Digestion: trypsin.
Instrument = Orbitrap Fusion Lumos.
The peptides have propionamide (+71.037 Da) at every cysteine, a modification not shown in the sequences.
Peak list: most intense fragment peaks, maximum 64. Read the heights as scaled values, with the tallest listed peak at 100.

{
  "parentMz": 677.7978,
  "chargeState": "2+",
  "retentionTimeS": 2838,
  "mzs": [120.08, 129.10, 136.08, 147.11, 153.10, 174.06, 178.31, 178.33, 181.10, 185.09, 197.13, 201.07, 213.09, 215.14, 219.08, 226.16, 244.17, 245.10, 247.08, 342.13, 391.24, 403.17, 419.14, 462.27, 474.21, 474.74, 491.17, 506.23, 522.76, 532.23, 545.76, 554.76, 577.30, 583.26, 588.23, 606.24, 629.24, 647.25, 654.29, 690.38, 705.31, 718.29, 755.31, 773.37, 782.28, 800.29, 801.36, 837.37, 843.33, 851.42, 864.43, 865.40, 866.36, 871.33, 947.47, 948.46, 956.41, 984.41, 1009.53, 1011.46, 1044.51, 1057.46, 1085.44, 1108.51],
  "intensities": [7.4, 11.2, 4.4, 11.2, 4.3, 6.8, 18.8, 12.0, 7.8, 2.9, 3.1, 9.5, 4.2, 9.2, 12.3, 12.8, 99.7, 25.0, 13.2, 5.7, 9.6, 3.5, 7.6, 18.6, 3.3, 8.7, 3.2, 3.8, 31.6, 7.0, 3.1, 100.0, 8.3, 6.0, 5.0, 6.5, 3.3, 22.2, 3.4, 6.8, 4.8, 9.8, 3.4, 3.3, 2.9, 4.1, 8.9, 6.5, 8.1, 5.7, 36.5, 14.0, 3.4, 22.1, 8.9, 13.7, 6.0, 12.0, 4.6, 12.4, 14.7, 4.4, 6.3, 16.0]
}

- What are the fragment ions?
  y1	147.11
y2	244.17
y3	391.24
y4	462.27
y5	577.30
y6	690.38
y7	864.43
y8	1011.46
y8(2+)	506.23
y9	1108.51
y9(2+)	554.76
b2	247.08
b4	491.17
y1-H2O	129.10
y2-H2O	226.16
y8-CH4SO	947.47
y9-CH4SO(2+)	522.76
y9-H2O(2+)	545.76
a2	219.08
internal DP-CO	185.09
internal DP	213.09
internal PM[+15.9949]	245.10
internal CLD	403.17
internal PM[+15.9949]C	419.14
internal PM[+15.9949]CL	532.23
internal PM[+15.9949]CLD	647.25
internal PM[+15.9949]CLDA	718.29
imm(F)	120.08

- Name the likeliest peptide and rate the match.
  MDPM[+15.9949]CLDAFPK
Posterior probability: 99%

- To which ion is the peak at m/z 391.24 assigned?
  Ion: y3. m/z: 391.24. Corresponds to the last 3 residues (FPK), charge 1+.

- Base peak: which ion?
  The ion at m/z 554.76 is y9(2+), corresponding to the last 9 residues (PMCLDAFPK), charge 2+.

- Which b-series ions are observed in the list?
  b2 and b4.

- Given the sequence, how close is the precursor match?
  The theoretical value, m/z 677.7956, yields a relative error of +3.2 ppm.